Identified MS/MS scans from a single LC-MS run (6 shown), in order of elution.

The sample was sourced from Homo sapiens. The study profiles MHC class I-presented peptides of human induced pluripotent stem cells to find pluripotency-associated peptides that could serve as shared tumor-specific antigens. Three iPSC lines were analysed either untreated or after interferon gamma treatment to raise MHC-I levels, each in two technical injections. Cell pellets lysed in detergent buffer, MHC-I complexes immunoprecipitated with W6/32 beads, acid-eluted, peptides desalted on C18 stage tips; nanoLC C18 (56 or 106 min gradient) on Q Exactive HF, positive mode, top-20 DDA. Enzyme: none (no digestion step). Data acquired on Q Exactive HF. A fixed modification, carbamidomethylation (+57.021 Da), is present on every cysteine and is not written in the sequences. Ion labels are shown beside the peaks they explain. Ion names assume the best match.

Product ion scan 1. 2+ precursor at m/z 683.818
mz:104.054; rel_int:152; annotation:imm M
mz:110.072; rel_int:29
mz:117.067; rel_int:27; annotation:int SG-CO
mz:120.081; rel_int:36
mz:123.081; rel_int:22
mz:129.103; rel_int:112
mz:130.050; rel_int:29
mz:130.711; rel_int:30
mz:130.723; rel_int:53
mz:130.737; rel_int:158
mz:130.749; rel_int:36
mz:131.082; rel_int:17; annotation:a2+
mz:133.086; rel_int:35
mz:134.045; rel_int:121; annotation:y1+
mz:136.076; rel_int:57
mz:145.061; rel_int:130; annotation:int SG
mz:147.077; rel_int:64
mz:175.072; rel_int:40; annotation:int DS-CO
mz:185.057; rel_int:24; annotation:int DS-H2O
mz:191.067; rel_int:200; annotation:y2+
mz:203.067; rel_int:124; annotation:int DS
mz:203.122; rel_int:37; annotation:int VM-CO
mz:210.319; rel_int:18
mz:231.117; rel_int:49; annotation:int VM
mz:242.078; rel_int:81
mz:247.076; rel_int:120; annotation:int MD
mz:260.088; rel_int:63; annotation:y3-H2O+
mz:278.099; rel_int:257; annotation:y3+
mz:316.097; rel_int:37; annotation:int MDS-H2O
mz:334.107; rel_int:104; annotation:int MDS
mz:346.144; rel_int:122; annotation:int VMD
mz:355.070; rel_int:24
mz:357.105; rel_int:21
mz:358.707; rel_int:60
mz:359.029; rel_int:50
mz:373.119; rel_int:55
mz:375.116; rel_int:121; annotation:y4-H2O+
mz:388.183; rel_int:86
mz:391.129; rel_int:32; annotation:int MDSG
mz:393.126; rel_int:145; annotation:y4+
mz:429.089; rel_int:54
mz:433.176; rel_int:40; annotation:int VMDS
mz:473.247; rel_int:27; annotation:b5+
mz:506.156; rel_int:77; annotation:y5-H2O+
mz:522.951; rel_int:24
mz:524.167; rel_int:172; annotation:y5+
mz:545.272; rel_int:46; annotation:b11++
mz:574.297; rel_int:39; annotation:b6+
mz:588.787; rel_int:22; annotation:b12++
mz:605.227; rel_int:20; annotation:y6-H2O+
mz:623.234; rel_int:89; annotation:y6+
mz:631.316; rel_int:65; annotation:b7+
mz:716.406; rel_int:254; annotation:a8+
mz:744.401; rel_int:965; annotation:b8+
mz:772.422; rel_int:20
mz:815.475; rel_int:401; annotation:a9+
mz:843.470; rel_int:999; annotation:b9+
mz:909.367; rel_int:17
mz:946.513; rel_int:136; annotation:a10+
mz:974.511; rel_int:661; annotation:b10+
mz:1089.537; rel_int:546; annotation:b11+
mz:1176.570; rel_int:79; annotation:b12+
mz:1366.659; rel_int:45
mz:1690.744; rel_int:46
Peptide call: ASGRTTGIVMDSGD
Confidence: 99%
Formula: C53H91N17O23S | Calculated mass: 1365.6194 Da | Matched intensity: 84% | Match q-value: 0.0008

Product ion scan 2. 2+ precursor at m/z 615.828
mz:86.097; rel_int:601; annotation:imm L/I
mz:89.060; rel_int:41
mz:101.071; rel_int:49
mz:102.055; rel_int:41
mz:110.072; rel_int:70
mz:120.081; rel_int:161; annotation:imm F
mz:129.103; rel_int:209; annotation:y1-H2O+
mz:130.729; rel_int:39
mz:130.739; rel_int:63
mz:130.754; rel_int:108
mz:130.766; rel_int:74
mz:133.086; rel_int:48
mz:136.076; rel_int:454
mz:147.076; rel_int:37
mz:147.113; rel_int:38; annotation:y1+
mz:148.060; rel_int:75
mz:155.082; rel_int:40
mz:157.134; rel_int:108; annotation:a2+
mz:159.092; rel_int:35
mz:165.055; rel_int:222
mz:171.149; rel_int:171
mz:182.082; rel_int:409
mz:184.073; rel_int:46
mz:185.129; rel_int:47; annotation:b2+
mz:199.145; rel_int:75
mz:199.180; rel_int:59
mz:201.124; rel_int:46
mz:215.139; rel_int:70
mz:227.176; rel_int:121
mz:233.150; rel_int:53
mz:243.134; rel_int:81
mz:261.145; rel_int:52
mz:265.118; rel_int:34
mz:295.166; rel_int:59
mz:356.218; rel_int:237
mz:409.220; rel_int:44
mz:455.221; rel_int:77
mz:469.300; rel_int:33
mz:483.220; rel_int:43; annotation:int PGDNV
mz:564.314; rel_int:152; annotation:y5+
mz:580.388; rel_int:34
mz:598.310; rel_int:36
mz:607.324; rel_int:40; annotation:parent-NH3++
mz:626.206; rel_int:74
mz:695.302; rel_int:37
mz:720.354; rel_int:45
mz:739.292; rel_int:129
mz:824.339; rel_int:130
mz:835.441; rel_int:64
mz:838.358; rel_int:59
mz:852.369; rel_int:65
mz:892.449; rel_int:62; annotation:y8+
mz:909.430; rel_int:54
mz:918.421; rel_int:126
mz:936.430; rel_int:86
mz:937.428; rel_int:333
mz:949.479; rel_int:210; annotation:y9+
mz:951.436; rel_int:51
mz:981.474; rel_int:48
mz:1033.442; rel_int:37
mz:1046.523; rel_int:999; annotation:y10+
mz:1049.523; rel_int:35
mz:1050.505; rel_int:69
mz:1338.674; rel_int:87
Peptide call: ALPGDNVGFNVK
Confidence: 90%
Formula: C55H87N15O17 | Calculated mass: 1229.6404 Da | Matched intensity: 36% | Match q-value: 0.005

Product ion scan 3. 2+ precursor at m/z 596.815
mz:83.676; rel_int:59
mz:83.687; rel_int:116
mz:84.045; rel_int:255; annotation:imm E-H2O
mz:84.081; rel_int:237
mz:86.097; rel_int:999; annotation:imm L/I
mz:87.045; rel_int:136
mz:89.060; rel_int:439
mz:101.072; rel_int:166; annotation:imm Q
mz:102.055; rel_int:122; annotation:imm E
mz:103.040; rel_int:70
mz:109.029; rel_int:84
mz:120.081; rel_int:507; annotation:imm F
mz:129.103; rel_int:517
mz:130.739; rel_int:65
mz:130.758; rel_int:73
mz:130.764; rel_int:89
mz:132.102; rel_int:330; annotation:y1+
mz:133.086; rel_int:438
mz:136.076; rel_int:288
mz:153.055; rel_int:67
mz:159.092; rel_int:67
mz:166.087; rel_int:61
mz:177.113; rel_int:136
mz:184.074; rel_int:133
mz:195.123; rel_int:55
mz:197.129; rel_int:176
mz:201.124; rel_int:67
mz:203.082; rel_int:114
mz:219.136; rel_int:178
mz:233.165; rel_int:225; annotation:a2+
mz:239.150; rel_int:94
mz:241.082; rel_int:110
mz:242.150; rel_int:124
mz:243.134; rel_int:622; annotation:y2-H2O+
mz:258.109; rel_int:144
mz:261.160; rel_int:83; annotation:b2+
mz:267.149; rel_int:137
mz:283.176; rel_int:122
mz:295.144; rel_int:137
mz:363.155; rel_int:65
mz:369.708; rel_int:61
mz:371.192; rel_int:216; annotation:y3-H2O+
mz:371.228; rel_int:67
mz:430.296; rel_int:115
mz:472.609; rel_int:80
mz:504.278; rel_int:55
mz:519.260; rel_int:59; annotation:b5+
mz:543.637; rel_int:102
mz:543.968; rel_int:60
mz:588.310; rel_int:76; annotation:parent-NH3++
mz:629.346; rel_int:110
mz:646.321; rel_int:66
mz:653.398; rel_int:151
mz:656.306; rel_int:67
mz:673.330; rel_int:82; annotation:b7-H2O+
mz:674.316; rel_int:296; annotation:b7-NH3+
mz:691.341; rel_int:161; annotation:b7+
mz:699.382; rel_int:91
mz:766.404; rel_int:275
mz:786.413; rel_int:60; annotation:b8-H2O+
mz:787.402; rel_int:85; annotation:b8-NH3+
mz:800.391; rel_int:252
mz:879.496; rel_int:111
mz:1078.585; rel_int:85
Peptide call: FIGNSTAIQEL
Confidence: 90%
Formula: C53H85N13O18 | Calculated mass: 1191.6136 Da | Matched intensity: 41% | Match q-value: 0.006

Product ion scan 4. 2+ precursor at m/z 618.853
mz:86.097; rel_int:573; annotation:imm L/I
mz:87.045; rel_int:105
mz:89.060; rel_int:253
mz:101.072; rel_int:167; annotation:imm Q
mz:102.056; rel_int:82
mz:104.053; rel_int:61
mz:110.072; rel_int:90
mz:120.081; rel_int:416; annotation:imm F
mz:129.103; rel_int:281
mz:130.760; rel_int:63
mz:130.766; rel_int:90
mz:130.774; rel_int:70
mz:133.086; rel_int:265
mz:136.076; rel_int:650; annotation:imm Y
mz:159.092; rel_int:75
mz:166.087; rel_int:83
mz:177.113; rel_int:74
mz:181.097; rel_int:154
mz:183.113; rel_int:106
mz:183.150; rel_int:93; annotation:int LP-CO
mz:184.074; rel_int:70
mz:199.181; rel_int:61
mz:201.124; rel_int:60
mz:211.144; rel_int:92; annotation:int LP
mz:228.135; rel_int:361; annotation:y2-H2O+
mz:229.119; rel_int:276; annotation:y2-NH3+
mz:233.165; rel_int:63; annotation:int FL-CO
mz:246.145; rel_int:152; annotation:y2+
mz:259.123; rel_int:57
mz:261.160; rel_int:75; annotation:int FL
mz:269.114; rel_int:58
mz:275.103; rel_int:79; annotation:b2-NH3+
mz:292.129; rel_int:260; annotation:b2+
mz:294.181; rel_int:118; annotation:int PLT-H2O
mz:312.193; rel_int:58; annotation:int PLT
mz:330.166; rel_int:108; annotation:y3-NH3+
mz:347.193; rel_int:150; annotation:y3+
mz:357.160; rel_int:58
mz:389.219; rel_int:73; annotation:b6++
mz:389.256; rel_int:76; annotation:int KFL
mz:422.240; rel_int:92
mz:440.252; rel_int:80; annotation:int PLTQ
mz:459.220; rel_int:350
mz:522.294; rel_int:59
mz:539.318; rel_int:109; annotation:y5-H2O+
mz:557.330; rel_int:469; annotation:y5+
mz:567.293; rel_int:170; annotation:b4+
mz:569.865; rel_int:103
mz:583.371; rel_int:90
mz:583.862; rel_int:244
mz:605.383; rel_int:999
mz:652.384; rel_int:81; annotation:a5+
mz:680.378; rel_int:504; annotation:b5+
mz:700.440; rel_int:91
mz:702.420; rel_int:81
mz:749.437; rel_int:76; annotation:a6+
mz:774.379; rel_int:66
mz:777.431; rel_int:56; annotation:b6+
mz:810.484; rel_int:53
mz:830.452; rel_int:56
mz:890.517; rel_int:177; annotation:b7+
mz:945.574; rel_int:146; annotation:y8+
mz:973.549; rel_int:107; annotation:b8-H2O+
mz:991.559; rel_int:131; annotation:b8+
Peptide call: YQKFLPLTQV
Confidence: 99%
Formula: C60H93N13O15 | Calculated mass: 1235.6914 Da | Matched intensity: 57% | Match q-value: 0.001

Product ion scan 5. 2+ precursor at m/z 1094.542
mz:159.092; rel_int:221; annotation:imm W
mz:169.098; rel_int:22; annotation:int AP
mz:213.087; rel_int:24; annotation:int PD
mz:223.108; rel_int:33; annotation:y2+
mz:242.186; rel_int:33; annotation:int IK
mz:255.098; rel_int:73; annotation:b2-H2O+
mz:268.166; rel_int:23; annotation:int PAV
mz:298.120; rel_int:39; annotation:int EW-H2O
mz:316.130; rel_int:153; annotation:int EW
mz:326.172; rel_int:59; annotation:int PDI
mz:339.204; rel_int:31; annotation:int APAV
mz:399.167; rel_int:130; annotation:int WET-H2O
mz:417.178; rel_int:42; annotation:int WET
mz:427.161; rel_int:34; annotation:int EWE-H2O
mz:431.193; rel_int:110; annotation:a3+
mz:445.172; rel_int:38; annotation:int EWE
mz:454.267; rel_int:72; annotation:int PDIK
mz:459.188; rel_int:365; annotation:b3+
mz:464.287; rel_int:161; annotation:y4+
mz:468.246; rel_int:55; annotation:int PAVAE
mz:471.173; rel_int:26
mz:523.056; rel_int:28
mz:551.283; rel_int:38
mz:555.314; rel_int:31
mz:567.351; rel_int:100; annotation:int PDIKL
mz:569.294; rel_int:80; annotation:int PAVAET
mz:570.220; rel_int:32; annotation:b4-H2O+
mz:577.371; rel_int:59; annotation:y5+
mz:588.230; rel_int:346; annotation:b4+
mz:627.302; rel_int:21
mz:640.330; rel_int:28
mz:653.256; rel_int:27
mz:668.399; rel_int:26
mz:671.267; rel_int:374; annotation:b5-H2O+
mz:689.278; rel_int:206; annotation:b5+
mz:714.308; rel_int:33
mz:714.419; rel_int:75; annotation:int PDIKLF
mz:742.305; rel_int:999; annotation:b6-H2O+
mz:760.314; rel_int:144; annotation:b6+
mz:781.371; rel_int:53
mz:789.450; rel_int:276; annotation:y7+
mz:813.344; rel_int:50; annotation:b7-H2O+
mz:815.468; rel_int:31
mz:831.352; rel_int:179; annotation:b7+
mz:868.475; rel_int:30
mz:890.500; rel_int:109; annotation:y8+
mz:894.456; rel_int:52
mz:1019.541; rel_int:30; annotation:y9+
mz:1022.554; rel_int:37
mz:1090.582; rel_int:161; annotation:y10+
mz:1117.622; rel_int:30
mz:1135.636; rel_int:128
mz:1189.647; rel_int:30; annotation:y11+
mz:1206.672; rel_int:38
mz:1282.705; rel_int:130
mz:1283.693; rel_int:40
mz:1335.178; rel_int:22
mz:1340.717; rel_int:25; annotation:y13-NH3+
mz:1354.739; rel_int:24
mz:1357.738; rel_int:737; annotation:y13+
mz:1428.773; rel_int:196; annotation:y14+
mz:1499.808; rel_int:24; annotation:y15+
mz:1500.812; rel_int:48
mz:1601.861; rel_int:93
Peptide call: [Acetyl]-TEWETAAPAVAETPDIKLFG
Confidence: 99%
Formula: C100H150N22O33 | Calculated mass: 2187.0736 Da | Matched intensity: 85% | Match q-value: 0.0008

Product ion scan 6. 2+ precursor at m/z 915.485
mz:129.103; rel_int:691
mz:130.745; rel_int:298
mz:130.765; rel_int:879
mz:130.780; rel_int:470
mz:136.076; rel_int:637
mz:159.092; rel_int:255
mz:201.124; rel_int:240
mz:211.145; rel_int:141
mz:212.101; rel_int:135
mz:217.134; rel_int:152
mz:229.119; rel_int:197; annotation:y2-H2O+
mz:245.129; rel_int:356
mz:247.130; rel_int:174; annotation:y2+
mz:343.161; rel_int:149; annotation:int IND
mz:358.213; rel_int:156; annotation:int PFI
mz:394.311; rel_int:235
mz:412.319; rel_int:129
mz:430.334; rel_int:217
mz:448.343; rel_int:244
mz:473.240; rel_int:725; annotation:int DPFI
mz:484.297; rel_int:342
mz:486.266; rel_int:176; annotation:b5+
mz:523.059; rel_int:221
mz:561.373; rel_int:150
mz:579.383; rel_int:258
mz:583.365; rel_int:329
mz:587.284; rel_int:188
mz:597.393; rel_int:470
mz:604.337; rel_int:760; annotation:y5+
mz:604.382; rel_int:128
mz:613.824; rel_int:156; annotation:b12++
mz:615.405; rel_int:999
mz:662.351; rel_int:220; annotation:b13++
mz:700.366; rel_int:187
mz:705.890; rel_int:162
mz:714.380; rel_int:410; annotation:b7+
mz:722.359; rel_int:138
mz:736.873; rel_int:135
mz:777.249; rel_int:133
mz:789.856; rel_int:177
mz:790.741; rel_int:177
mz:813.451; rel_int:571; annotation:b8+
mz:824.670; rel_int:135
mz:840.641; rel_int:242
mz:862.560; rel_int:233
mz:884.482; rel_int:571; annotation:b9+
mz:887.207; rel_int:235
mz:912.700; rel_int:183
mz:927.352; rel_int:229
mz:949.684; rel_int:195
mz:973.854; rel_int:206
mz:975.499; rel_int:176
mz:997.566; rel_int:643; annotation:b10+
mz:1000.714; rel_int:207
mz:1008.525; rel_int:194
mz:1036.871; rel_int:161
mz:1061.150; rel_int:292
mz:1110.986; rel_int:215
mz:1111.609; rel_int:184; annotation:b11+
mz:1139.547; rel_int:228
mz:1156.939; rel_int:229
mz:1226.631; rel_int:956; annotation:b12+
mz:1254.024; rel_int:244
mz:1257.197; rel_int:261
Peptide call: NSGKVDIVAINDPFIDL
Confidence: 99%
Formula: C82H132N20O27 | Calculated mass: 1828.9571 Da | Matched intensity: 32% | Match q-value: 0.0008